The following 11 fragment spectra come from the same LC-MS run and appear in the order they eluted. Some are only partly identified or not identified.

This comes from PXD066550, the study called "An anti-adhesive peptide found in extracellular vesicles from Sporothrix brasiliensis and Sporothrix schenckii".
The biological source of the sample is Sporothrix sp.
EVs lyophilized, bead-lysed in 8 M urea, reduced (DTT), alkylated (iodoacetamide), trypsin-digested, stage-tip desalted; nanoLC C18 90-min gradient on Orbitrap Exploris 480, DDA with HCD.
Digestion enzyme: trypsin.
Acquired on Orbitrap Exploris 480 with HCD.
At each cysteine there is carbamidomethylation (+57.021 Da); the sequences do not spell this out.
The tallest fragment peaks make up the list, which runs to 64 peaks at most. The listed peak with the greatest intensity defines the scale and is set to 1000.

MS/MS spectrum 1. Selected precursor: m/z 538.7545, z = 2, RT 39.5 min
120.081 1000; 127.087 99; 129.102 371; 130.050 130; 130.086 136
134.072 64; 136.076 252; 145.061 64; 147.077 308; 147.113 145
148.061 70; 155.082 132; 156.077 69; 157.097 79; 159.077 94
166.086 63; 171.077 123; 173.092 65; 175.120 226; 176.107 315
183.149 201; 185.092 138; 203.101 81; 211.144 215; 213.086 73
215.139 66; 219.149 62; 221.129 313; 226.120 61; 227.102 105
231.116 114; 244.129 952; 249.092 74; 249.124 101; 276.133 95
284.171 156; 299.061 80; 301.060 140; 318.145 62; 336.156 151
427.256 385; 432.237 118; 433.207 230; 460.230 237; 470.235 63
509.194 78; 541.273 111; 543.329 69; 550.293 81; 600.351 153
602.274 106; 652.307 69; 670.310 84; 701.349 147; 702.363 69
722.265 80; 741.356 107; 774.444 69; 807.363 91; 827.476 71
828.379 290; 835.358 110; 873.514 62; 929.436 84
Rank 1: FTSAEAGEHK (confident, 99%)
Modified residues: none; Chemical formula: C46H69N13O17; Backbone bonds with an ion: 8 of 9; Neutral mass: 1075.494 Da; Cleavage: one end was not made by the enzyme
Fragment ions:
- 120.081: imm F
- 129.102: y1-H2O
- 130.086: y1-NH3
- 147.113: y1
- 221.129: a2
- 231.116: b2-H2O
- 249.124: b2
- 284.171: y2
- 318.145: b3-H2O
- 336.156: b3
- 470.235: y4
- 541.273: y5
- 652.307: y6-H2O
- 670.310: y6
- 741.356: y7
- 828.379: y8
- 929.436: y9

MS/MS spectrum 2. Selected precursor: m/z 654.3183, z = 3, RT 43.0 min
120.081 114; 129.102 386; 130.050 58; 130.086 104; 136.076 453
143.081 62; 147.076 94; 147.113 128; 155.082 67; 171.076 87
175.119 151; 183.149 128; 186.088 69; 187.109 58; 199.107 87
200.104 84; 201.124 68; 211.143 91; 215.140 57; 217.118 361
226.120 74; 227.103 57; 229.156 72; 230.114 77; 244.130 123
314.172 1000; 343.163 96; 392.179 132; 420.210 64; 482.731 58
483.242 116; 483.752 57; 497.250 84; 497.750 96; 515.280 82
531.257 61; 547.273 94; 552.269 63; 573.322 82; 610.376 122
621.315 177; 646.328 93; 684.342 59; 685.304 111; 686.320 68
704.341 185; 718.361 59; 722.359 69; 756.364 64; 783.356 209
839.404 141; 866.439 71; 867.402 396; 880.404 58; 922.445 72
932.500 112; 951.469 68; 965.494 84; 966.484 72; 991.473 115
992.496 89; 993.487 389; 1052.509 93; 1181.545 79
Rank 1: EGRPTYYPPLTPHEM[Oxidation]R picked at isotope +1 (tentative, 50%)
Neutral mass: 1959.933 Da (M+1 peak)
Fragment ions:
- 136.076: imm Y
- 175.119: y1
- 343.163: y5++
- 482.731: b8++
- 515.280: y9-CH4SO++
- 531.257: b9++
- 547.273: y9++
- 621.315: y5-CH4SO
- 685.304: y5
- 686.320: b6-H2O
- 704.341: b6
- 722.359: y6-CH4SO
- 839.404: a7
- 867.402: b7
- 932.500: y8-CH4SO

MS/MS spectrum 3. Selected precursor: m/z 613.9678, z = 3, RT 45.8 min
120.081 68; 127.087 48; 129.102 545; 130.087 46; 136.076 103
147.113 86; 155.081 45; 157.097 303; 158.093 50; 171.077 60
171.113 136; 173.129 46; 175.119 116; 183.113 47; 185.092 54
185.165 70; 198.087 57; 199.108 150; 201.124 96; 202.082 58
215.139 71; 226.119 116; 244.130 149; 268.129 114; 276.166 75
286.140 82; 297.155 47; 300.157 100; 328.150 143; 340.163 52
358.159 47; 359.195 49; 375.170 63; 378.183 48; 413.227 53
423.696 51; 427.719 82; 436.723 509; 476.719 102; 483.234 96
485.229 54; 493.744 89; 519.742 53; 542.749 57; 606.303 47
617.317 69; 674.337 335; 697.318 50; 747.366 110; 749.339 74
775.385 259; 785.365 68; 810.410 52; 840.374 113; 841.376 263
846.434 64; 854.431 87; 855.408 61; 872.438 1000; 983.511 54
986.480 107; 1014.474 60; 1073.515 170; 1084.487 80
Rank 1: DGRPHEGPFVEIENSR picked at isotope +1 (leaning, 75%)
Neutral mass: 1838.882 Da (M+1 peak)
Fragment ions:
- 120.081: imm F
- 158.093: y1-NH3
- 175.119: y1
- 375.170: b7++
- 423.696: b8++
- 747.366: y6
- 749.339: b7
- 846.434: y7

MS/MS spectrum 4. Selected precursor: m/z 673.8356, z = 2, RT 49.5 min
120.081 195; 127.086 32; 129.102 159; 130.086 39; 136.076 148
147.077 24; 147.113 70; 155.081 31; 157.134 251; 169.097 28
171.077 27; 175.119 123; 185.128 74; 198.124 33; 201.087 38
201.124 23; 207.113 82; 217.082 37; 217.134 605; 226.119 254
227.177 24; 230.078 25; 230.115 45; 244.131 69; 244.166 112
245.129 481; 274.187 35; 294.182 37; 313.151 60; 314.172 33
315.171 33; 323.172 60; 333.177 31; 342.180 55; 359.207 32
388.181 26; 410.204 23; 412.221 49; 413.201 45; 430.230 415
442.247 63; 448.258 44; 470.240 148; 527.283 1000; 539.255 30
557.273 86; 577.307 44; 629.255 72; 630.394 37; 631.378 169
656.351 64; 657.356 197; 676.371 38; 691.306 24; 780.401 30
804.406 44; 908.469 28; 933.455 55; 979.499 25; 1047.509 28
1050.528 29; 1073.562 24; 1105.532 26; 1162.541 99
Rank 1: AIN[Deamidated]NEQVEGFPK (fairly confident, 85%)
Modified residues: deamidation on N3; Chemical formula: C59H91N15O21; Backbone bonds with an ion: 8 of 11; Source protein: Translational elongation factor EF-1 alpha (TEF3, A0ABP0DE26); Neutral mass: 1345.657 Da
Fragment ions:
- 120.081: imm F
- 129.102: y1-H2O
- 130.086: y1-NH3
- 147.113: y1
- 157.134: a2
- 185.128: b2
- 244.166: y2
- 448.258: y4
- 577.307: y5
- 676.371: y6
- 933.455: y8
- 1047.509: y9
- 1162.541: y10

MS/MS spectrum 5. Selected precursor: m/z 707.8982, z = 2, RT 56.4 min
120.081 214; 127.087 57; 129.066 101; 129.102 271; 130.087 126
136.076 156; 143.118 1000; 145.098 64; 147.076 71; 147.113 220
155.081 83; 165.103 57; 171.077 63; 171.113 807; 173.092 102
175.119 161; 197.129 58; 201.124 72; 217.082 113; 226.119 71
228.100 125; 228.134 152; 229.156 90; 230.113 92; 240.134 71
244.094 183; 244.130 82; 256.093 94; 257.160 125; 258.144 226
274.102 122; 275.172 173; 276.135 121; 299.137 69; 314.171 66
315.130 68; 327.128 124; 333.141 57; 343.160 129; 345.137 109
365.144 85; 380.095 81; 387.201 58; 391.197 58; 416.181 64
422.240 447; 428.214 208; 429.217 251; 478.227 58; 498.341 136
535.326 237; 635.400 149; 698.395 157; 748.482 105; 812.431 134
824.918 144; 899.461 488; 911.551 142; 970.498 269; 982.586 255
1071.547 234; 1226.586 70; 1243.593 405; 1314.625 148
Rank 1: SSASVAYIHPILR picked at isotope +1 (confident, 98%)
Modified residues: none; Chemical formula: C64H104N18O18; Backbone bonds with an ion: 7 of 12; Neutral mass: 1413.782 Da (M+1 peak)
Fragment ions:
- 136.076: imm Y
- 147.076: a2
- 175.119: y1
- 228.100: b3-H2O
- 315.130: b4-H2O
- 333.141: b4
- 498.341: y4
- 635.400: y5
- 698.395: parent-H2O++
- 748.482: y6
- 911.551: y7
- 982.586: y8

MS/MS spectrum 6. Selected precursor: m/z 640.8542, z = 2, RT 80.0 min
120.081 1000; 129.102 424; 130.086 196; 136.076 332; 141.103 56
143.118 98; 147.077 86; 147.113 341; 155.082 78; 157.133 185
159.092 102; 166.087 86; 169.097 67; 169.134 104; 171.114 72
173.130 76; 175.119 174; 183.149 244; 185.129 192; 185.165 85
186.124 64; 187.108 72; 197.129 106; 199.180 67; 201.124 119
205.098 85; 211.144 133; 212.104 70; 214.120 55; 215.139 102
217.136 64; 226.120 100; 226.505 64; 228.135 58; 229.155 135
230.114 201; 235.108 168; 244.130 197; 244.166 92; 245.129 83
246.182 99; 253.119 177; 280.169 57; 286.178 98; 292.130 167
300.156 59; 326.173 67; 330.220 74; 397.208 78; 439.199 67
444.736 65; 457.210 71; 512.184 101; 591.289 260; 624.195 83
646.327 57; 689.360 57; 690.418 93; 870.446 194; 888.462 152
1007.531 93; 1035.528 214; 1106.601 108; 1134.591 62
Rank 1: [Carbamyl]-YRLDPLSFVK (doubtful, 30%)
Neutral mass: 1279.694 Da
Fragment ions:
- 120.081: imm F
- 129.102: y1-H2O
- 130.086: y1-NH3
- 136.076: imm Y
- 147.113: y1
- 229.155: y2-NH3
- 246.182: y2
- 326.173: int LDP
- 444.736: b7++
- 591.289: b4
- 690.418: y6
- 870.446: b7-H2O
- 888.462: b7
- 1007.531: a8
- 1035.528: b8
- 1106.601: a9
- 1134.591: b9

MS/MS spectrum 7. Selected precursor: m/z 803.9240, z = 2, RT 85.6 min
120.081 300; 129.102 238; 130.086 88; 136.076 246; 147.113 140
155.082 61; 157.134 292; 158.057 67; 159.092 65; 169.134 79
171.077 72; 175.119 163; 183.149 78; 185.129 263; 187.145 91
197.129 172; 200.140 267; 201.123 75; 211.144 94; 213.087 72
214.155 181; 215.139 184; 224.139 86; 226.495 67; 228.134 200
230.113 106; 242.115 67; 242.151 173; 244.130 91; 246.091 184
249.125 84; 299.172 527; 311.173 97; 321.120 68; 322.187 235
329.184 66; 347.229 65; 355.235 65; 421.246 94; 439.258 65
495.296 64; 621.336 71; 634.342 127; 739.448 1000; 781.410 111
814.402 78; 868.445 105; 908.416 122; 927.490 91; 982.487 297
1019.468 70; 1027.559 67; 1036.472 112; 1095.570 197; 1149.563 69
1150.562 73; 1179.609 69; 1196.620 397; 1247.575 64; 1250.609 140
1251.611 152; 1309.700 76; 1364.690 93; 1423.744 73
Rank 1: QLITIQGDDLADFR picked at isotope +2 (confident, 99%)
Modified residues: none; Chemical formula: C70H113N19O24; Backbone bonds with an ion: 8 of 13; Neutral mass: 1605.833 Da (M+2 peak)
Fragment ions:
- 120.081: imm F
- 175.119: y1
- 214.155: a2
- 224.139: b2-H2O
- 242.151: b2
- 322.187: y2
- 355.235: b3
- 439.258: b4-NH3
- 621.336: y5
- 908.416: y8
- 1036.472: y9
- 1149.563: y10
- 1150.562: y10 13C
- 1250.609: y11
- 1251.611: y11 13C

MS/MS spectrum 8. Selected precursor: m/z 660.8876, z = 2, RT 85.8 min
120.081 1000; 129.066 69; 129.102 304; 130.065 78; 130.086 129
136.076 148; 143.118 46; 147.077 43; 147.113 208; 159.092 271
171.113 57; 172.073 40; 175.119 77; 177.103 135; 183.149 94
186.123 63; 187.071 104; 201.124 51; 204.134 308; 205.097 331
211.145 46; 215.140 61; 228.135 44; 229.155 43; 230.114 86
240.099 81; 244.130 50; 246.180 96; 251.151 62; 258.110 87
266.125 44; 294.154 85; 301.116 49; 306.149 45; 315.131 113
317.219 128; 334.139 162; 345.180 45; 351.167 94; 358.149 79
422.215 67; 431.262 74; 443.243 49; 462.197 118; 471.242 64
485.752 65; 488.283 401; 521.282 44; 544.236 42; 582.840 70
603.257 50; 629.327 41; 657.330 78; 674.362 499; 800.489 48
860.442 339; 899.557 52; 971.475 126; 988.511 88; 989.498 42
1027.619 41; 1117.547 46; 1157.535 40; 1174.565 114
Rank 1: [Carbamyl]-IHQVIGAVVDVK (fairly confident, 90%)
Modified residues: carbamylation on the N-terminus; Chemical formula: C59H101N17O17; Backbone bonds with an ion: 6 of 11; Neutral mass: 1319.761 Da
Fragment ions:
- 129.102: a1
- 130.086: y1-NH3
- 147.113: y1
- 228.135: int GAV
- 229.155: y2-NH3
- 246.180: y2
- 294.154: b2
- 422.215: b3
- 521.282: b4
- 582.840: y11++
- 674.362: b6-NH3
- 800.489: y8
- 899.557: y9
- 1027.619: y10

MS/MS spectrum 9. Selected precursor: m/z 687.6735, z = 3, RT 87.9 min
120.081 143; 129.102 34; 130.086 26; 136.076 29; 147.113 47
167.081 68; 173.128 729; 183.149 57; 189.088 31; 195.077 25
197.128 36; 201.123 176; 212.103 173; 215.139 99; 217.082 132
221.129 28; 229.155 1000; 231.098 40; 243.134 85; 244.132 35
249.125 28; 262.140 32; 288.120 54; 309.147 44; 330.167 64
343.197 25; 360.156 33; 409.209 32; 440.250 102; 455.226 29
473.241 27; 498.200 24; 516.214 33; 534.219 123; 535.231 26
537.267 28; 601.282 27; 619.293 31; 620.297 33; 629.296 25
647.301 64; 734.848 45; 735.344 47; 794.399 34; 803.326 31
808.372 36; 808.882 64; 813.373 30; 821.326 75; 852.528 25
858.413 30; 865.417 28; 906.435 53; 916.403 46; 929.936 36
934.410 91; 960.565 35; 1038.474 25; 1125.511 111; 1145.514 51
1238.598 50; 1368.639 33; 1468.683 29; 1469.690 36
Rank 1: SIELFTEISEDKEQFDK picked at isotope +3 (confident, 99%)
Modified residues: none; Chemical formula: C91H140N20O34; Backbone bonds with an ion: 13 of 16; Neutral mass: 2059.999 Da (M+3 peak)
Fragment ions:
- 120.081: imm F
- 129.102: y1-H2O
- 130.086: y1-NH3
- 147.113: y1
- 173.128: a2
- 201.123: b2
- 244.132: y2-H2O
- 262.140: y2
- 330.167: b3
- 409.209: y3
- 455.226: y7++
- 537.267: y4
- 734.848: y12++
- 735.344: y12++ 13C
- 794.399: y6
- 808.372: y13++
- 1038.474: y8
- 1125.511: y9
- 1238.598: y10
- 1468.683: y12
- 1469.690: y12 13C

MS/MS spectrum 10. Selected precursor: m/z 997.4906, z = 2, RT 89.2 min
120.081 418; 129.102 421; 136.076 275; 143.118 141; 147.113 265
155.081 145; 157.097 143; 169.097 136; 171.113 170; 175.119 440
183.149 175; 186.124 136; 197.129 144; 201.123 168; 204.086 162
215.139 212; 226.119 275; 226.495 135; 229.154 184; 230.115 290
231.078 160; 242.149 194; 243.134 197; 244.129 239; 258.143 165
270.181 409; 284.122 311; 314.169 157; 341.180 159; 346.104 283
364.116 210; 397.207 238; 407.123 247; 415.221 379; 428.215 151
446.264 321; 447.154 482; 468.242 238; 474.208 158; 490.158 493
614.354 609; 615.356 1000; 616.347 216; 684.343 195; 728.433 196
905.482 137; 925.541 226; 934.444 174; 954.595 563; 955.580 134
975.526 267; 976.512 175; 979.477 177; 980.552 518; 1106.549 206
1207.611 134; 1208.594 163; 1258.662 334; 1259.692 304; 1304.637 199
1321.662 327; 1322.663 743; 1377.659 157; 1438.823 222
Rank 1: DLTENVNTMASNLTSQVR picked at isotope +1 (leaning, 70%)
Neutral mass: 1992.967 Da (M+1 peak)
Fragment ions:
- 175.119: y1
- 201.123: a2
- 975.526: y9
- 1106.549: y10
- 1207.611: y11
- 1304.637: y12-NH3
- 1321.662: y12
- 1322.663: y12 13C

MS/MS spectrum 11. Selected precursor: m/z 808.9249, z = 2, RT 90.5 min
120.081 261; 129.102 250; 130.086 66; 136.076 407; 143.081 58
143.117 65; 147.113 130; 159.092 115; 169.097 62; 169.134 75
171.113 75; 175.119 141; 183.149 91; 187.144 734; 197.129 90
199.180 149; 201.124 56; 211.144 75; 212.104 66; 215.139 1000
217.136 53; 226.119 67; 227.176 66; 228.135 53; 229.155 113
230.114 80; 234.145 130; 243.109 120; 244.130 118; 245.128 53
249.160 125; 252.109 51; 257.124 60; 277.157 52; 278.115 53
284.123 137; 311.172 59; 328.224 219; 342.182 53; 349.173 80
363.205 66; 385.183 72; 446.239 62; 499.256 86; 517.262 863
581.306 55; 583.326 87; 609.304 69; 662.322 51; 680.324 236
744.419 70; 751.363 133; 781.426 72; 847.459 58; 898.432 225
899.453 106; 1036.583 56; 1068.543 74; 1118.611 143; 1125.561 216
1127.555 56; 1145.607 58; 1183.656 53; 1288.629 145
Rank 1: TLLYGGIFAYPADSK picked at isotope +1 (confident, 99%)
Modified residues: none; Chemical formula: C77H114N16O22; Backbone bonds with an ion: 11 of 14; Neutral mass: 1615.835 Da (M+1 peak)
Fragment ions:
- 120.081: imm F
- 129.102: y1-H2O
- 130.086: y1-NH3
- 136.076: imm Y
- 143.117: int GI-CO
- 147.113: y1
- 169.097: int PA
- 171.113: int GI
- 187.144: a2
- 197.129: b2-H2O
- 199.180: int LL-CO
- 215.139: b2
- 227.176: int LL
- 228.135: int GGI
- 234.145: y2
- 249.160: int LY-CO
- 277.157: int LY
- 278.115: int YGG
- 284.123: int PAD
- 328.224: b3
- 349.173: y3
- 499.256: y5-H2O
- 517.262: y5
- 662.322: y6-H2O
- 680.324: y6
- 751.363: y7
- 898.432: y8
- 1068.543: y10
- 1125.561: y11
- 1288.629: y12